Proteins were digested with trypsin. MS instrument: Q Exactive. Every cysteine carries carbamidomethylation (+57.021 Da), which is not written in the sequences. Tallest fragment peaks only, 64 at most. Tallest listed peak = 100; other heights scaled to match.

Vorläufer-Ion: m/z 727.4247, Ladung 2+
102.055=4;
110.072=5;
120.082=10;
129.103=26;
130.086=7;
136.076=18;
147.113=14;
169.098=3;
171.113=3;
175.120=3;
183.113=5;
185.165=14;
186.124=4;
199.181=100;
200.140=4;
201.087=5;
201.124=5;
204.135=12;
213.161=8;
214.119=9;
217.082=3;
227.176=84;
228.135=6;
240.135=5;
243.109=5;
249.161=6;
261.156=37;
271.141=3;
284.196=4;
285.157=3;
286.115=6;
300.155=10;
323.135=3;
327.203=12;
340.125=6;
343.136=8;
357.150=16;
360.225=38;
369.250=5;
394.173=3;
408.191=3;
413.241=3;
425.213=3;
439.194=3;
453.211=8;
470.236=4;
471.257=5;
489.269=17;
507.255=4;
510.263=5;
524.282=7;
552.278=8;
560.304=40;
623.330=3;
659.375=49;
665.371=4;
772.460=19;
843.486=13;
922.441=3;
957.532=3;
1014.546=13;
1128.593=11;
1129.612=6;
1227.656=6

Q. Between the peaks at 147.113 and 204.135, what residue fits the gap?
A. gap=57.022; residue=glycine (G); residue mass=57.021

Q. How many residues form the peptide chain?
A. The peptide is 15 residues long.

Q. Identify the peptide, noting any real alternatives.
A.
1. LLVNGNAIVAEVGGK (confidence 99%)

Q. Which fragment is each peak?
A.
147.113 y_1
204.135 y_2
261.156 y_3
360.225 y_4
489.269 y_5
560.304 y_6
659.375 y_7
772.460 y_8
843.486 y_9
957.532 y_10
1014.546 y_11
1128.593 y_12
1227.656 y_13
227.176 b_2
129.103 y_1-H2O
130.086 y_1-NH3
186.124 y_2-H2O
471.257 y_5-H2O
413.241 y_9-H2O++
665.371 b_7-NH3
199.181 a_2
171.113 VA internal
185.165 LV-CO internal
201.087 AE internal
213.161 LV internal
214.119 VN internal
243.109 GNA internal
271.141 VNG internal
284.196 AIV internal
286.115 NGN internal
300.155 VAE internal
327.203 LVN internal
357.150 NGNA internal
102.055 imm(E)

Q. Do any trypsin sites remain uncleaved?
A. No.

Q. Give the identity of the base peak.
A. The signal at m/z 199.181 is annotated a_2: the first 2 residues (LL), charge 1+, minus CO.